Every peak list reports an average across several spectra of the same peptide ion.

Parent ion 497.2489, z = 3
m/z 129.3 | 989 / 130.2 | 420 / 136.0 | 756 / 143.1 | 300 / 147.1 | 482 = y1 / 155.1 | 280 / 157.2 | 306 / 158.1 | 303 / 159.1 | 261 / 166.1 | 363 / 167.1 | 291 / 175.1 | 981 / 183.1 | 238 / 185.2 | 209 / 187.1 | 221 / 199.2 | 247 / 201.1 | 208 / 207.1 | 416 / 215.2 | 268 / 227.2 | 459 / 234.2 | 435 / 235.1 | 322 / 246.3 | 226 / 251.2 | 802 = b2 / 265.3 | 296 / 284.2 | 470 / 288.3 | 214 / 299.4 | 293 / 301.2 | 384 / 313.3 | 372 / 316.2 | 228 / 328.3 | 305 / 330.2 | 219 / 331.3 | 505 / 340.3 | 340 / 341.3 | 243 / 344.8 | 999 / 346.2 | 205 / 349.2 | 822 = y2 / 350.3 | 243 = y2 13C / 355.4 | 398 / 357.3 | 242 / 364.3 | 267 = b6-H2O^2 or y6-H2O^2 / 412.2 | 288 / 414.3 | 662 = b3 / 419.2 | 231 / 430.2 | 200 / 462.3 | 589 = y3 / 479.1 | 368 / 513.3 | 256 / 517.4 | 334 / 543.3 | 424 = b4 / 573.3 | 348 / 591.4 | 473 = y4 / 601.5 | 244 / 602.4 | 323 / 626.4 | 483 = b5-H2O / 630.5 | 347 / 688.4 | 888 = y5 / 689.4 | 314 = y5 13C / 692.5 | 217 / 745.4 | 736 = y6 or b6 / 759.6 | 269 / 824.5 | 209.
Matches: {"IHYETTGPEIW(ox)K": "99%"}
Formula: C69H100N16O21
Bond coverage: 8 of 11
Protein's organism: Zea mays
Stretches of unproven order: I1-H2, T5-G7

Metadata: Taxonomy: Zea mays. Precursor fragmentation: HCD. Expect fragment mass errors of up to 0.5 m/z.